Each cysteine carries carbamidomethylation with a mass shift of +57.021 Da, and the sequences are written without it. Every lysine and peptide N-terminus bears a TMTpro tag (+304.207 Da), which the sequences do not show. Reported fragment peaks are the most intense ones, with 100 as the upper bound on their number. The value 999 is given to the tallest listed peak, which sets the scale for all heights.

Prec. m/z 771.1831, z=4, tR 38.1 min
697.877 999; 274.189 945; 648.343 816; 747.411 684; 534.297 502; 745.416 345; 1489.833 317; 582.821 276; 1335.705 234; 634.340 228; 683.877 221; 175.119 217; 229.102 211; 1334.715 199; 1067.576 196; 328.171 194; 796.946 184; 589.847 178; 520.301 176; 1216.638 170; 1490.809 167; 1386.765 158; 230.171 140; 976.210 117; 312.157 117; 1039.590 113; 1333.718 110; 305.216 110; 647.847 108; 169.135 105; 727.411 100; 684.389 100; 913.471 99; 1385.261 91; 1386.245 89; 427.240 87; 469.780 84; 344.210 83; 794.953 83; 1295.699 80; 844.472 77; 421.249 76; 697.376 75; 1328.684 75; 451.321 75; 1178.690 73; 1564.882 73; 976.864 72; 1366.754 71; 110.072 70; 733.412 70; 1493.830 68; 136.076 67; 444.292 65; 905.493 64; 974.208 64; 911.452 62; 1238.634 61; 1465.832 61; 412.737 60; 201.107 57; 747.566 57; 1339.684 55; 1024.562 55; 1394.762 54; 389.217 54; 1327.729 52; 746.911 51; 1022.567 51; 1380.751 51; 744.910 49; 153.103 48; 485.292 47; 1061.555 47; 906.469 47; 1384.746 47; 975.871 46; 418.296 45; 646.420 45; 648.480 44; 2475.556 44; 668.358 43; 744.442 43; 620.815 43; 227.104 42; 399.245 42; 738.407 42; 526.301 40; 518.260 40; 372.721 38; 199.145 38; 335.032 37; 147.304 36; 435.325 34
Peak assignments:
  175.119 y_1
  199.145 internal VV
  201.107 internal PM-CO
  227.104 internal PE
  229.102 internal PM
  274.189 y_2
  305.216 tag ion
  312.157 internal PVD
  328.171 internal PMV
  344.210 b_3(2+)
  372.721 b_4(2+)
  389.217 y_3
  412.737 b_5-NH3(2+)
  421.249 b_5(2+)
  427.240 internal PMVV
  469.780 b_6(2+)
  518.260 y_4
  534.297 b_7(2+)
  582.821 b_8(2+)
  589.847 y_7(2+)
  648.343 b_9(2+)
  697.877 b_10(2+)
  727.411 b_4-NH3
  738.407 b_11-H2O(2+)
  744.442 b_4
  745.416 y_10(2+)
  747.411 b_11(2+)
  794.953 y_11(2+)
  796.946 b_12(2+)
  844.472 y_12(2+)
  1039.590 a_7
  1067.576 b_7
  1178.690 y_7
  1295.699 b_9
  1366.754 a_10
  1394.762 b_10
  1465.832 a_11
  1489.833 y_10
  1493.830 b_11
Assignment: RPEGPPEPMVVVPVDVEKEDVR
Confidence in the match: 0.99
Modifications: only the fixed ones | Elemental formula: C124[13C]14H227N31[15N]4O41S | Monoisotopic mass: 3080.6826 Da | Mass error: +6.7 ppm | Explained intensity: 63% | Bond coverage: 15 of 21 | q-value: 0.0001 | Protein match: Protein-tyrosine kinase 2-beta (Ptk2b, Q9QVP9) | Taxon: Mus musculus | Neutral mass: 3080.703 Da | Residues the ladder does not order: R1-E3, P13-D15, V16-K18

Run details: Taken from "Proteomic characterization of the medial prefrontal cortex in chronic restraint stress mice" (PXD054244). Sample source (organism): Mus musculus. The proteins had been digested by trypsin. The spectra were recorded on Orbitrap Fusion Lumos.